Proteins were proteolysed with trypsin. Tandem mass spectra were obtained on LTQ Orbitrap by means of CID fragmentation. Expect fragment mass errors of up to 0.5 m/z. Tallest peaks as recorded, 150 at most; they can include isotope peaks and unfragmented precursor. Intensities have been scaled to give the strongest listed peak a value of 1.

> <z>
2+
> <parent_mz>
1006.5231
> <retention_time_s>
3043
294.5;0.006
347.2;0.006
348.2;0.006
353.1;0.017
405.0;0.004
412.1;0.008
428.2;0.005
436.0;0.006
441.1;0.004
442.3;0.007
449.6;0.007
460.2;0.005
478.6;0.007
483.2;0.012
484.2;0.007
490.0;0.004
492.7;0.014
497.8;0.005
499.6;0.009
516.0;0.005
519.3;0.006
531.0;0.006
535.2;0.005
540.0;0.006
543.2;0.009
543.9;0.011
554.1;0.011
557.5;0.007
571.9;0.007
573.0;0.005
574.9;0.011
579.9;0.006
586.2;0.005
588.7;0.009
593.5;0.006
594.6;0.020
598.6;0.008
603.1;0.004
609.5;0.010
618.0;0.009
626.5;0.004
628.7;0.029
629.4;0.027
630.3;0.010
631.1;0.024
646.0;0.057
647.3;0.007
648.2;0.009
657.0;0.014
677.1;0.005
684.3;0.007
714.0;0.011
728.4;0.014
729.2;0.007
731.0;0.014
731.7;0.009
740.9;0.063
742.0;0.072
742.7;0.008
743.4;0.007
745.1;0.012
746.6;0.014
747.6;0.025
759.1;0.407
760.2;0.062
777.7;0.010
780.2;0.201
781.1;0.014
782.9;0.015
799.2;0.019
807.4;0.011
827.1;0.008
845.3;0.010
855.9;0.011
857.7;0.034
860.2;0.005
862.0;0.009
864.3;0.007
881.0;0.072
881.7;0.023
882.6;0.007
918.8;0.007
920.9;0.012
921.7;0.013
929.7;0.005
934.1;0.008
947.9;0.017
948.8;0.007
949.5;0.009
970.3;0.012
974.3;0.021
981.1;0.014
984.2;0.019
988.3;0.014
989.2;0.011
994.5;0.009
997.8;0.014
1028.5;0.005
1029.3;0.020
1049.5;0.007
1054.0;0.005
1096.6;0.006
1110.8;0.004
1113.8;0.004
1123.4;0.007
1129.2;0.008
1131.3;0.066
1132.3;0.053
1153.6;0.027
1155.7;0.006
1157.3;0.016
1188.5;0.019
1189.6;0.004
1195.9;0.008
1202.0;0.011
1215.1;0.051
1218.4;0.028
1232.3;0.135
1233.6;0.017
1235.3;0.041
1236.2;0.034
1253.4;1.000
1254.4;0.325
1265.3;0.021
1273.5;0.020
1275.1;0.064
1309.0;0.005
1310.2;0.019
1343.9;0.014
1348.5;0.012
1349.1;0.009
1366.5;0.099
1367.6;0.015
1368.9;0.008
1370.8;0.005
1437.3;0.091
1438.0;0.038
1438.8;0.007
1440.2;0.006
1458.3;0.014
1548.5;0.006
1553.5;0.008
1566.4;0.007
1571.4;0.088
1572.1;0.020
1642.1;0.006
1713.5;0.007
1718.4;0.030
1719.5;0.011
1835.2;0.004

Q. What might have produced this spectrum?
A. GLQFEALPQFTPELFM[Oxidation]K [99%]

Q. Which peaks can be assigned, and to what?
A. 1253.4 = y10, 759.1 = b7, 1254.4 = y10 13C, 780.2 = y6, 1232.3 = b11, 1366.5 = y11, 1437.3 = y12, 1571.4 = b14, 742.0 = b7-NH3, 881.0 = y7, 1131.3 = b10, 740.9 = b7-H2O, 760.2 = b7 13C, 646.0 = b6, 1132.3 = b10 13C, 1235.3 = y10-H2O, 1718.4 = b15, 1367.6 = y11 13C, 781.1 = y6 13C, 1719.5 = b15 13C

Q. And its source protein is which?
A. Peptide chain release factor 3 (prfC, A0A2T5IQZ9), residues 385 to 401.

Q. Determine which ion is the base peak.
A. m/z 1253.4 corresponds to y10, i.e. the last 10 residues (PQFTPELFMK), charge 1+.

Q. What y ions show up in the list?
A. y6, y7, y10, y11 and y12.